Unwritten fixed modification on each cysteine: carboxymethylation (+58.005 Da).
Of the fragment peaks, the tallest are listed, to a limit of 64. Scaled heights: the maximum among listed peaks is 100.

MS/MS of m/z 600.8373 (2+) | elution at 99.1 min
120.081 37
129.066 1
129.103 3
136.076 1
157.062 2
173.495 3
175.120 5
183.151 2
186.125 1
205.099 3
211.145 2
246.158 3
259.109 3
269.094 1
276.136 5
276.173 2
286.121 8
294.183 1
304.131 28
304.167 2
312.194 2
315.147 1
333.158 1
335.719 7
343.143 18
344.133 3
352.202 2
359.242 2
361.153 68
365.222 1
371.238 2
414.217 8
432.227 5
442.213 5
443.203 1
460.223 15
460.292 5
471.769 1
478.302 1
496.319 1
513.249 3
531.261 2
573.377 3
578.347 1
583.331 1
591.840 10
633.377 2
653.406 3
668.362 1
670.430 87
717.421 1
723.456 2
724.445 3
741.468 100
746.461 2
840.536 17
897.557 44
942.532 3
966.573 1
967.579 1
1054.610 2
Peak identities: [(120.08, "F immonium"), (129.07, "a1"), (157.06, "b1"), (175.12, "y1"), (183.15, "internal PL-CO"), (205.10, "internal FG"), (211.15, "internal PL"), (246.16, "y2"), (276.14, "a2"), (286.12, "b2-H2O"), (294.18, "internal PLT-H2O"), (304.13, "b2"), (304.17, "internal FGV"), (312.19, "internal PLT"), (333.16, "a3"), (335.72, "y6++"), (343.14, "b3-H2O"), (359.24, "y3"), (361.15, "b3"), (371.24, "y7++"), (432.23, "a4"), (442.21, "b4-H2O"), (460.22, "b4"), (460.29, "y4"), (496.32, "internal PLTIA"), (513.25, "b5-H2O"), (531.26, "b5"), (573.38, "y5"), (591.84, "precursor-H2O++"), (653.41, "y6-NH3"), (670.43, "y6"), (723.46, "y7-H2O"), (724.45, "y7-NH3"), (741.47, "y7"), (840.54, "y8"), (897.56, "y9")]
Likeliest peptide: [Formyl]-QFGVAPLTIAR (75%)

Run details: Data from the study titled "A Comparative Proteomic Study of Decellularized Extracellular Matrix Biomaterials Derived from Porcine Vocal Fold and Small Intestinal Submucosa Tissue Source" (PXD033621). Sample organism: Sus scrofa. Recorded for this sample: material: vocal fold; treatment: decellularized. Enzyme: trypsin. Instrument for these spectra: Orbitrap Fusion.